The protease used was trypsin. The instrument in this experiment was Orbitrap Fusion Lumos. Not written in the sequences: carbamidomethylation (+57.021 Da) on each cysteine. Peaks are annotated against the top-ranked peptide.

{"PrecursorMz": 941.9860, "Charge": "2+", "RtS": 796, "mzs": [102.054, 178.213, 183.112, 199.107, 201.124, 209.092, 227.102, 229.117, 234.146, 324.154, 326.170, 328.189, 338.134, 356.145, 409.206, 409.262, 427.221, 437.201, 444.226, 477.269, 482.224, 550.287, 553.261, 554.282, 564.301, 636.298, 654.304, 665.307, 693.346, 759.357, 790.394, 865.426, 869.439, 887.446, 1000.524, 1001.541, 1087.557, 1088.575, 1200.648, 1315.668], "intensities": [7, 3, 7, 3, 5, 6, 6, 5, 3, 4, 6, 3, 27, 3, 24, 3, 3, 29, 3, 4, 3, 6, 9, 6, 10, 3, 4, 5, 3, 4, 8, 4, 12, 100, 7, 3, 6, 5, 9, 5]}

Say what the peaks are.
y2 +SK at 234.15; y5 +AAT at 477.27; y6 +S at 564.30; y7 +E at 693.35; y8 +P at 790.39; y9 +P at 887.45; y9^2+ at 444.23; y10 +L at 1000.52; y11 +S at 1087.56; y12 +L at 1200.65; y13 +D at 1315.67; b2 +EP at 227.10; b3 +E at 356.15; y9-H2O at 869.44; b2-H2O at 209.09; b3-H2O at 338.13; b4-H2O at 437.20; b5-H2O at 550.29; b6-H2O at 665.31; b8-H2O at 865.43; a1 at 102.05; a2 at 199.11; LS-H2O internal at 183.11; LS internal at 201.12; EV internal at 229.12; PPE internal at 324.15; PEV internal at 326.17; VLD internal at 328.19; PPESA internal at 482.22; PPESAA internal at 553.26; PEVLD internal at 554.28

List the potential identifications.
1. EPEVLDLSLPPESAATSK (99%)

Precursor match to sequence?
We calculate m/z 941.9858, so the error is +0.2 ppm.